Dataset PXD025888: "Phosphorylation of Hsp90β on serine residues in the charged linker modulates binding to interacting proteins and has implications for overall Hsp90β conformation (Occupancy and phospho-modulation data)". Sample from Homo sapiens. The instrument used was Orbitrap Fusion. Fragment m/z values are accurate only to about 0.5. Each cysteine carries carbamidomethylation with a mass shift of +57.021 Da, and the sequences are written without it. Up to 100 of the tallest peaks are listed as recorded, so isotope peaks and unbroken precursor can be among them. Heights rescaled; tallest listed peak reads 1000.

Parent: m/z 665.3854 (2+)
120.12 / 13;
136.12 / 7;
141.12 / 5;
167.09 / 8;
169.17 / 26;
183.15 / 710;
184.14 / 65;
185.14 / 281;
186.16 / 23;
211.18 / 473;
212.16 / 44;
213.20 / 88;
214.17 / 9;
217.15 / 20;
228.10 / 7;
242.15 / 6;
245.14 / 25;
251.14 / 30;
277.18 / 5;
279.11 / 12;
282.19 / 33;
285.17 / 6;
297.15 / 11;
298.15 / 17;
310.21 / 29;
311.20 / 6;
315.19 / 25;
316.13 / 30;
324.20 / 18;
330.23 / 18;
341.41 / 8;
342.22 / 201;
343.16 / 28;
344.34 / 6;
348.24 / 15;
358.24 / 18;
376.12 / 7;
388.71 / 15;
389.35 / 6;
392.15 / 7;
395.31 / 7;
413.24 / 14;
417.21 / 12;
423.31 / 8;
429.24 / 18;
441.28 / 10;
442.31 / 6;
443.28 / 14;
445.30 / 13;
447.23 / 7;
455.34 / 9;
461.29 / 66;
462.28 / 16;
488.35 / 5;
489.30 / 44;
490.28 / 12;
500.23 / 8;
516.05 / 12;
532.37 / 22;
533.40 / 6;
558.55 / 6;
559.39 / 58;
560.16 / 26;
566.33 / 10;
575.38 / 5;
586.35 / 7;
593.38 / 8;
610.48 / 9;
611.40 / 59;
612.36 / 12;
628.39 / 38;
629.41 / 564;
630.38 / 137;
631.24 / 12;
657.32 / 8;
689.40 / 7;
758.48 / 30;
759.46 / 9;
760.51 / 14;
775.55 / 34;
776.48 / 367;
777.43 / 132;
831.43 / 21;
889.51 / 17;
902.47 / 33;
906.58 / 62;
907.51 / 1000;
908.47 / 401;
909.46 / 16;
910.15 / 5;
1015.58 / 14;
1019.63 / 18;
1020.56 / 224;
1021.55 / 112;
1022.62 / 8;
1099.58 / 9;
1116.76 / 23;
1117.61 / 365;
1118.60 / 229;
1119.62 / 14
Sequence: VLPIMFPALYR[Label:13C(6)15N(4)]
Confidence: very strong
Close rivals: -
Mods: a heavy SILAC label on R11; Formula: C59[13C]6H102N10[15N]4O13S; Precursor mass error: +0.6 ppm; Share of listed intensity explained: 62%; From protein: Serine/threonine-protein phosphatase 2A 56 kDa regulatory subunit delta isoform (PPP2R5D, Q14738); Protein's organism: Homo sapiens; Observed mass: 1328.756 Da; Stretches of unproven order: V1-L2, L9-R11
Peaks accounted for:
y_1 or a_2 185.14
b_2 213.20
a_3 282.19
b_3 310.21
y_5^2 315.19
y_3 461.29
y_3 M+1 462.28
y_4 532.37
y_4 M+1 533.40
y_9^2 559.39
y_5-H2O 611.40
y_5 629.41
y_5 M+1 630.38
y_6-H2O 758.48
y_6 776.48
y_6 M+1 777.43
y_7 907.51
y_7 M+1 908.47
y_8 1020.56
y_8 M+1 1021.55
y_9 1117.61
y_9 M+1 1118.60